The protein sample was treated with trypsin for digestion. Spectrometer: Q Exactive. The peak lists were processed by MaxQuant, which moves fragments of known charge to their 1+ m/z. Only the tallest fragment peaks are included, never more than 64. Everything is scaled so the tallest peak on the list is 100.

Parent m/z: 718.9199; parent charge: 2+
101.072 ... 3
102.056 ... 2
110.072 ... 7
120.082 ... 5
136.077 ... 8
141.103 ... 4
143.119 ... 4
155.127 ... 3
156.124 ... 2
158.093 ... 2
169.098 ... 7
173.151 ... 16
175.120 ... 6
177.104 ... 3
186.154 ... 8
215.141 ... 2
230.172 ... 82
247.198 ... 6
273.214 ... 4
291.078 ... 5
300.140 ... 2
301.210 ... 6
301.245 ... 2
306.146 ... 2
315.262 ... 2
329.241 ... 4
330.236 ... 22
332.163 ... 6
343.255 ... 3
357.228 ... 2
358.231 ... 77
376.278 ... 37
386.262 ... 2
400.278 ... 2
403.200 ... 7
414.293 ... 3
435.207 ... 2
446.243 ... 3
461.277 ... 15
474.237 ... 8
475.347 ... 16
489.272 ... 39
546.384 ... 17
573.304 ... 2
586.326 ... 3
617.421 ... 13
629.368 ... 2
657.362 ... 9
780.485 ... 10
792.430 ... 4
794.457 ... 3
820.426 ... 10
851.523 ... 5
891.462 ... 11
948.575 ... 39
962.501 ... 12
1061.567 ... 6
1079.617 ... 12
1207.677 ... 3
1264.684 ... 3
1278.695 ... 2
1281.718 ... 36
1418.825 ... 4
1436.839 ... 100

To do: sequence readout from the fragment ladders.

The precursor appears at m/z 718.9199 with charge 2+; its neutral mass is 1435.825 Da.

Here is the y series, read from the C-terminus and starting from water plus a proton (19.018):
y1 376.278: +357.260 = K(+229.16)
y2 475.347: +99.069 = V
y3 546.384: +71.037 = A
y4 617.421: +71.037 = A
y5 780.485: +163.064 = Y
y6 851.523: +71.038 = A
y7 948.575: +97.052 = P
y8 1079.617: +131.042 = M
Subtracting the last y ion from MH+: 357.22 = Q with the terminal +229.16

In the b series, reading runs from the N-terminus and begins at a proton (1.007):
b1 358.231: +357.224 = Q with the terminal +229.16
b2 489.272: +131.041 = M
b3 586.326: +97.054 = P
b4 657.362: +71.036 = A
b5 820.426: +163.064 = Y
b6 891.462: +71.036 = A
b7 962.501: +71.039 = A
b8 1061.567: +99.066 = V
Subtract the last b ion from the whole peptide (MH+, less water): 357.25 = K(+229.16)

(tmt)-QMPAYAAVK(tmt) matches; calculated mass 1435.826 Da.

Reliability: high
Peak assignments: 101.07 (imm Q) | 136.08 (imm Y) | 141.10 (int(PA-CO)) | 169.10 (int(PA)) | 230.17 (cleaved tag) | 300.14 (int(MPA)) | 306.15 (int(AYA)) | 330.24 (a1) | 332.16 (int(PAY)) | 358.23 (b1) | 376.28 (y1) | 403.20 (int(PAYA)) | 461.28 (a2) | 474.24 (int(PAYAA)) | 475.35 (y2) | 489.27 (b2) | 546.38 (y3) | 573.30 (int(PAYAAV)) | 586.33 (b3) | 617.42 (y4) | 629.37 (a4) | 657.36 (b4) | 780.49 (y5) | 792.43 (a5) | 820.43 (b5) | 851.52 (y6) | 891.46 (b6) | 948.58 (y7) | 962.50 (b7) | 1061.57 (b8) | 1079.62 (y8) | 1436.84 (prec)